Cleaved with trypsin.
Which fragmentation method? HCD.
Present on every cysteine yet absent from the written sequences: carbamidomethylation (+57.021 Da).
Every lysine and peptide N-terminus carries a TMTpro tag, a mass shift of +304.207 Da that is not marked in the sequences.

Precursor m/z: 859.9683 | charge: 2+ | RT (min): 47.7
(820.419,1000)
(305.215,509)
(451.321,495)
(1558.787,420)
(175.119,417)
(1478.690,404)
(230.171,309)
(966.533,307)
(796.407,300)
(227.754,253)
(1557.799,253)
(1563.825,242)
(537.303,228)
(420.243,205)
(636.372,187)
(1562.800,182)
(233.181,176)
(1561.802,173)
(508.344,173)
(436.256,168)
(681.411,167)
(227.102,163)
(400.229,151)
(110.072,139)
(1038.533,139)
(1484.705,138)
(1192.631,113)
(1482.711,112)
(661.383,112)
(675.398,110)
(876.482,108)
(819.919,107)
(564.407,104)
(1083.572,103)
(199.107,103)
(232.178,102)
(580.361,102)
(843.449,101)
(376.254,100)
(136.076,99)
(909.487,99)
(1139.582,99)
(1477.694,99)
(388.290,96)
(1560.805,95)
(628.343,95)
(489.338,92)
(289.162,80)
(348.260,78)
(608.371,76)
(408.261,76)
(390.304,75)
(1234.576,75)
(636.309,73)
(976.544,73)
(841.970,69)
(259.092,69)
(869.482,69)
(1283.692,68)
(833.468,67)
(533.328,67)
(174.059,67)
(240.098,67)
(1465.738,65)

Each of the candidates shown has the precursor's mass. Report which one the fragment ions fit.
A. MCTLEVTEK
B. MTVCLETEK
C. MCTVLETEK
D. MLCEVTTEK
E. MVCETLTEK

B - MTVCLETEK. How many b and y ions match? 7 for A, 12 for B, 9 for C, 7 for D and 7 for E.

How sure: very high
Peak labels: 305.215 -> tag ion, 451.321 -> y1, 796.407 -> b4, 537.303 -> b2, 636.372 -> b3, 436.256 -> b1, 681.411 -> y3, 1038.533 -> b6, 1083.572 -> y6, 580.361 -> y2, 909.487 -> b5, 1139.582 -> b7, 608.371 -> a3, 408.261 -> a1, 1283.692 -> y8